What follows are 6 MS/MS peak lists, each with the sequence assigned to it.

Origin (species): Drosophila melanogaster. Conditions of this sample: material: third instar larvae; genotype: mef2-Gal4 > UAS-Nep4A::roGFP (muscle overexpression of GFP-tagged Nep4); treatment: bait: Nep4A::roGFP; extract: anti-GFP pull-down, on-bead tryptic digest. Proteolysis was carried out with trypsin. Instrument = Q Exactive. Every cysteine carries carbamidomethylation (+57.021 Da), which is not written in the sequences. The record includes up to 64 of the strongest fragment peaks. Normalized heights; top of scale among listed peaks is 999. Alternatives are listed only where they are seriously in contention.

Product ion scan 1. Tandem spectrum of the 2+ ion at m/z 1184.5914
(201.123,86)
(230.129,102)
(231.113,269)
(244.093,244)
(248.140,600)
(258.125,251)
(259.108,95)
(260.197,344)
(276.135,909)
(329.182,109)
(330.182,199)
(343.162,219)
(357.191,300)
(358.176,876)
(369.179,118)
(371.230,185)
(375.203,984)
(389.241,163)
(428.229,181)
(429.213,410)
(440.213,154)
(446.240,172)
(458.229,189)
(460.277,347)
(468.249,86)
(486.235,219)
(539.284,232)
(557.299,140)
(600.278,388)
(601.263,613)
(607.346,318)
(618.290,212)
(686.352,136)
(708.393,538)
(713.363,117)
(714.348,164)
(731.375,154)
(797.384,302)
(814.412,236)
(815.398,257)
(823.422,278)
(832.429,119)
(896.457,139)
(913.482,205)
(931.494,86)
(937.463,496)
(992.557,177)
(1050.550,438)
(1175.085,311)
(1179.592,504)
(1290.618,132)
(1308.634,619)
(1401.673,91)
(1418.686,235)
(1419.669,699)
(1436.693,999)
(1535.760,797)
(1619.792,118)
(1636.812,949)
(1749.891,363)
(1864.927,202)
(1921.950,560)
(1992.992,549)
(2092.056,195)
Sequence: QFVAGDLTVQEELNDTFAELK via the M+1 peak
Probability: 99%
Share of listed intensity explained: 90% | Cleavages seen: 18 of 20 | From protein: ATP-binding cassette sub-family F member 1 (Dmel\CG1703, Q9VYW4)
Peaks accounted for:
m/z 201.12: internal-TV
m/z 244.09: internal-AGD
m/z 248.14: a2
m/z 258.13: b2-H2O
m/z 259.11: b2-NH3
m/z 260.20: y2
m/z 276.14: b2
m/z 329.18: internal-TVQ
m/z 343.16: internal-LND
m/z 357.19: b3-H2O
m/z 358.18: b3-NH3
m/z 371.23: y3-H2O
m/z 375.20: b3
m/z 389.24: y3
m/z 428.23: b4-H2O
m/z 429.21: b4-NH3
m/z 446.24: b4
m/z 458.23: internal-TVQE
m/z 460.28: y4
m/z 486.24: b5-NH3
m/z 600.28: b6-H2O
m/z 601.26: b6-NH3
m/z 607.35: y5
m/z 618.29: b6
m/z 708.39: y6
m/z 713.36: b7-H2O
m/z 714.35: b7-NH3
m/z 731.38: b7
m/z 814.41: b8-H2O
m/z 815.40: b8-NH3
m/z 823.42: y7
m/z 832.43: b8
m/z 913.48: b9-H2O
m/z 931.49: b9
m/z 937.46: y8
m/z 1050.55: y9
m/z 1175.09: precursor-H2O++
m/z 1179.59: y10
m/z 1290.62: y11-H2O
m/z 1308.63: y11
m/z 1418.69: y12-H2O
m/z 1419.67: y12-NH3
m/z 1436.69: y12
m/z 1535.76: y13
m/z 1619.79: y14-NH3
m/z 1636.81: y14
m/z 1749.89: y15
m/z 1864.93: y16
m/z 1921.95: y17
m/z 1992.99: y18
m/z 2092.06: y19

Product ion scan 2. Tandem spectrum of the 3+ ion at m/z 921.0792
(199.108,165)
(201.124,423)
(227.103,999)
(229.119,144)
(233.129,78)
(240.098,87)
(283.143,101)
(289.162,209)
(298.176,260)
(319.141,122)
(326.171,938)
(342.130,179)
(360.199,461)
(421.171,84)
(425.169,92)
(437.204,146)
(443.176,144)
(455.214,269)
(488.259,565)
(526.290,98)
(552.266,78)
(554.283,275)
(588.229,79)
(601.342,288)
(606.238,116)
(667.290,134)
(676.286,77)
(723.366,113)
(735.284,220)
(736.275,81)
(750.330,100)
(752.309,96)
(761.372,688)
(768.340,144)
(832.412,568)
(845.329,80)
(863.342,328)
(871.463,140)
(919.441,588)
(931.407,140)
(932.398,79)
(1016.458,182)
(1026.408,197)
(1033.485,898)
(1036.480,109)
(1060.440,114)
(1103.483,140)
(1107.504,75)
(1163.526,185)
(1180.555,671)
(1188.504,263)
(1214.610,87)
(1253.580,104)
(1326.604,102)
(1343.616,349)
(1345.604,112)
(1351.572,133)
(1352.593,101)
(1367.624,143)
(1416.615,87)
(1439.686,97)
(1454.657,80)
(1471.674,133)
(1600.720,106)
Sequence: EVPEVPEDTYEQYFNSACIQANR via the M+2 peak
Probability: 99%
Share of listed intensity explained: 75% | Cleavages seen: 16 of 22 | From protein: Signal recognition particle subunit SRP72 (Srp72, Q5BHY9)
Peaks accounted for:
m/z 199.11: internal-PE-CO
m/z 201.12: a2
m/z 227.10: internal-PE
m/z 229.12: b2
m/z 289.16: y2
m/z 298.18: a3
m/z 326.17: b3
m/z 342.13: internal-PED
m/z 360.20: y3
m/z 421.17: internal-YEQ
m/z 437.20: b4-H2O
m/z 443.18: internal-PEDT
m/z 455.21: b4
m/z 488.26: y4
m/z 526.29: a5
m/z 552.27: internal-PEVPE
m/z 554.28: b5
m/z 601.34: y5
m/z 606.24: internal-PEDTY
m/z 667.29: internal-PEVPED
m/z 735.28: internal-PEDTYE
m/z 761.37: y6
m/z 832.41: y7
m/z 919.44: y8
m/z 1016.46: y9-NH3
m/z 1033.49: y9
m/z 1103.48: y18++
m/z 1163.53: y10-NH3
m/z 1180.56: y10
m/z 1343.62: y11
m/z 1416.62: b12
m/z 1454.66: y12-NH3
m/z 1471.67: y12
m/z 1600.72: y13

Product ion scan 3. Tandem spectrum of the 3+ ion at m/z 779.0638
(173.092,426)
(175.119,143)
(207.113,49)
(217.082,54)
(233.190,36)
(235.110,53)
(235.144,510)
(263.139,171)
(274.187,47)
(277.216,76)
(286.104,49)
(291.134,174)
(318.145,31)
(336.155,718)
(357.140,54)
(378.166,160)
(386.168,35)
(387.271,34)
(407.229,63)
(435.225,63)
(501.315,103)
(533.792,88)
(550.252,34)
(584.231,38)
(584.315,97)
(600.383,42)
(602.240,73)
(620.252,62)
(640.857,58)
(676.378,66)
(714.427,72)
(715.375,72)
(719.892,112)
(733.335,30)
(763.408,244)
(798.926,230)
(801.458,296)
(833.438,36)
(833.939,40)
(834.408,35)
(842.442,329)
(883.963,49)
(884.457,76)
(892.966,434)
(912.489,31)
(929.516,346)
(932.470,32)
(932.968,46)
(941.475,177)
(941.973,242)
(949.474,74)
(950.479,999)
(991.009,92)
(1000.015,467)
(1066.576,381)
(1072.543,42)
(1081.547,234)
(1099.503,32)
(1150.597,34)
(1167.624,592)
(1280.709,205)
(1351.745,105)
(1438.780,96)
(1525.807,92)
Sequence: TAYVDTSASSAITHQSNVNLVR via the M+1 peak
Probability: 99%
Share of listed intensity explained: 91% | Cleavages seen: 20 of 21
Peaks accounted for:
m/z 173.09: b2
m/z 175.12: y1
m/z 207.11: internal-AY-CO
m/z 217.08: internal-DT
m/z 235.11: internal-AY
m/z 235.14: internal-YV-CO
m/z 263.14: internal-YV
m/z 274.19: y2
m/z 318.15: b3-H2O
m/z 336.16: b3
m/z 378.17: internal-YVD
m/z 387.27: y3
m/z 407.23: a4
m/z 435.23: b4
m/z 501.32: y4
m/z 533.79: y9++
m/z 550.25: b5
m/z 584.32: y10++
m/z 600.38: y5
m/z 640.86: y11++
m/z 676.38: y12++
m/z 714.43: y6
m/z 719.89: y13++
m/z 763.41: y14++
m/z 798.93: y15++
m/z 801.46: y7
m/z 833.44: y16-H2O++
m/z 833.94: y16-H2O++ M+1
m/z 842.44: y16++
m/z 883.96: y17-H2O++
m/z 884.46: y17-NH3++
m/z 892.97: y17++
m/z 912.49: y8-NH3
m/z 929.52: y8
m/z 941.48: y18-H2O++
m/z 941.97: y18-NH3++
m/z 950.48: y18++
m/z 991.01: y19-H2O++
m/z 1000.02: y19++
m/z 1066.58: y9
m/z 1072.54: y20-H2O++
m/z 1081.55: y20++
m/z 1150.60: y10-NH3
m/z 1167.62: y10
m/z 1280.71: y11
m/z 1351.75: y12
m/z 1438.78: y13
m/z 1525.81: y14

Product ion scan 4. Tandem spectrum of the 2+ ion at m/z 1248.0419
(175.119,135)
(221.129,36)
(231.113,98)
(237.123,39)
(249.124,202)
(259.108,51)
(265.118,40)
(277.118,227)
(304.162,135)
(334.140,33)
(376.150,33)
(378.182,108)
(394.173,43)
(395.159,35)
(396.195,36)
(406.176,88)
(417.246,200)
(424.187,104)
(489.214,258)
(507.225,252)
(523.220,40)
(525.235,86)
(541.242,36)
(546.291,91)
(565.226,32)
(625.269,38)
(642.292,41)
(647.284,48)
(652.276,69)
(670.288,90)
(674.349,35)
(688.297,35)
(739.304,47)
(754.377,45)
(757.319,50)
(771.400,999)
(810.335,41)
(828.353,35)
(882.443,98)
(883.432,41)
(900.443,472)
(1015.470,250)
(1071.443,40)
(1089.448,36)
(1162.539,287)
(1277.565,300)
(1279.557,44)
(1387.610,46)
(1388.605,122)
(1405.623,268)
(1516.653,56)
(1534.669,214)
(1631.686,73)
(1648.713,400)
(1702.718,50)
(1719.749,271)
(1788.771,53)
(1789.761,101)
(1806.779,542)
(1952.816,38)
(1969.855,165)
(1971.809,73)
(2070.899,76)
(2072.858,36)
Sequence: EFFTYSANEQDFDEPQELER via the M+1 peak
Probability: 99%
Share of listed intensity explained: 84% | Cleavages seen: 18 of 19
Peaks accounted for:
m/z 175.12: y1
m/z 237.12: internal-TY-CO
m/z 249.12: a2
m/z 259.11: b2-H2O
m/z 265.12: internal-TY
m/z 277.12: b2
m/z 304.16: y2
m/z 396.20: a3
m/z 406.18: b3-H2O
m/z 417.25: y3
m/z 424.19: b3
m/z 507.23: b4-H2O
m/z 525.24: b4
m/z 546.29: y4
m/z 670.29: b5-H2O
m/z 674.35: y5
m/z 688.30: b5
m/z 754.38: y6-NH3
m/z 757.32: b6-H2O
m/z 771.40: y6
m/z 828.35: b7-H2O
m/z 900.44: y7
m/z 1015.47: y8
m/z 1071.44: b9-H2O
m/z 1089.45: b9
m/z 1162.54: y9
m/z 1277.57: y10
m/z 1387.61: y11-H2O
m/z 1388.61: y11-NH3
m/z 1405.62: y11
m/z 1516.65: y12-H2O
m/z 1534.67: y12
m/z 1631.69: y13-NH3
m/z 1648.71: y13
m/z 1702.72: y14-NH3
m/z 1719.75: y14
m/z 1788.77: y15-H2O
m/z 1789.76: y15-NH3
m/z 1806.78: y15
m/z 1952.82: y16-NH3
m/z 1969.86: y16
m/z 2070.90: y17

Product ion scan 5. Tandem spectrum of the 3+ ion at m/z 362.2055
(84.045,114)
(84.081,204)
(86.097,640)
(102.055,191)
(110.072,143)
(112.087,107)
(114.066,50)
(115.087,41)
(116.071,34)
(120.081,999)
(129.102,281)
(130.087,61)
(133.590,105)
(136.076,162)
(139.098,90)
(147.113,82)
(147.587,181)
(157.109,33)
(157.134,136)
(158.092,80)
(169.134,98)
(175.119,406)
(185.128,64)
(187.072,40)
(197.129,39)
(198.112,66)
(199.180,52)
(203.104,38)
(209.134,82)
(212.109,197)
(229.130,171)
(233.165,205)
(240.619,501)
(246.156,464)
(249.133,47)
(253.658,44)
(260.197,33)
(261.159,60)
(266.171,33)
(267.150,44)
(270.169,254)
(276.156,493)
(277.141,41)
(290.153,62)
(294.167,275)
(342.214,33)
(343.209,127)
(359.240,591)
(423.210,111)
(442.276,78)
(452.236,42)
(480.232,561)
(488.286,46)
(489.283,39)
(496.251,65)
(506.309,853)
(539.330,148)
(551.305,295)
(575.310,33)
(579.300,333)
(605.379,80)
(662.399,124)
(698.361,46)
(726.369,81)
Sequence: RHEGVFIAR
Probability: 99%
Precursor error: +0.8 ppm | Share of listed intensity explained: 79% | Cleavages seen: 7 of 8 | From protein: rRNA 2'-O-methyltransferase fibrillarin (Fib, Q9W1V3) | Termini: one end was not made by the enzyme
Peaks accounted for:
m/z 84.05: imm E-H2O
m/z 86.10: imm L/I
m/z 102.06: imm E
m/z 110.07: imm H
m/z 112.09: imm R-NH3
m/z 120.08: imm F
m/z 147.59: b2++
m/z 157.11: y1-H2O
m/z 157.13: internal-IA-CO
m/z 158.09: y1-NH3
m/z 175.12: y1
m/z 185.13: internal-IA
m/z 187.07: internal-EG
m/z 203.10: b3-H2O++
m/z 212.11: b3++
m/z 229.13: y2-NH3
m/z 233.17: internal-FI-CO
m/z 240.62: b4++
m/z 246.16: y2
m/z 253.66: y4++
m/z 261.16: internal-FI
m/z 266.17: a2
m/z 276.16: b2-H2O
m/z 277.14: b2-NH3
m/z 290.15: b5++
m/z 294.17: b2
m/z 342.21: y3-NH3
m/z 359.24: y3
m/z 423.21: b3
m/z 452.24: a4
m/z 480.23: b4
m/z 489.28: y4-NH3
m/z 506.31: y4
m/z 551.31: a5
m/z 579.30: b5
m/z 605.38: y5
m/z 662.40: y6
m/z 726.37: b6

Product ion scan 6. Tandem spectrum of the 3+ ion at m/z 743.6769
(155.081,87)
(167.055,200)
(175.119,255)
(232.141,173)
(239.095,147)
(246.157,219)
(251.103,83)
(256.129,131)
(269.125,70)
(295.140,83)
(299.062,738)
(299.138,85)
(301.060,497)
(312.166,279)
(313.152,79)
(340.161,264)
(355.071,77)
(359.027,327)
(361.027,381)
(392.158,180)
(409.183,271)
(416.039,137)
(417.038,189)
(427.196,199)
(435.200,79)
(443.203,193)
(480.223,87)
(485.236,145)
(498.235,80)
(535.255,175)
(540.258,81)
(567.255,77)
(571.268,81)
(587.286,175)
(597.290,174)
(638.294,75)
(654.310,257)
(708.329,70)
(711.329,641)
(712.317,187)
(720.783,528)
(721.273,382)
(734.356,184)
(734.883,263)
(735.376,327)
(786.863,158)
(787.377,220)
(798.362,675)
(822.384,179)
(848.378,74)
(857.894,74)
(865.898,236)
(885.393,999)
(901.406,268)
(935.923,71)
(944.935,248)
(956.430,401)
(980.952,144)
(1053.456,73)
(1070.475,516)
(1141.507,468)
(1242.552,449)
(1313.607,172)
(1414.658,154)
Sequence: GGGPASASASATATANASSGGGGGGHGR via the M+1 peak
Probability: 99%
Share of listed intensity explained: 58% | Cleavages seen: 20 of 27 | From protein: GEO11429p1 (Dmel\CG17107, Q9VKS2)
Peaks accounted for:
m/z 155.08: internal-GP
m/z 175.12: y1
m/z 232.14: y2
m/z 256.13: internal-PAS
m/z 269.13: b4
m/z 312.17: a5
m/z 313.15: internal-GPAS
m/z 340.16: b5
m/z 409.18: b6-H2O
m/z 427.20: b6
m/z 443.20: y11++
m/z 480.22: b7-H2O
m/z 485.24: internal-PASASA
m/z 498.24: b7
m/z 540.26: y6
m/z 567.26: b8-H2O
m/z 571.27: y14++
m/z 597.29: y7
m/z 638.29: b9-H2O
m/z 654.31: y8
m/z 711.33: y9
m/z 786.86: y19++
m/z 798.36: y10
m/z 822.38: y20++
m/z 865.90: y21++
m/z 885.39: y11
m/z 901.41: y22++
m/z 935.92: y23-H2O++
m/z 944.94: y23++
m/z 956.43: y12
m/z 1053.46: y13-NH3
m/z 1070.48: y13
m/z 1141.51: y14
m/z 1242.55: y15
m/z 1313.61: y16
m/z 1414.66: y17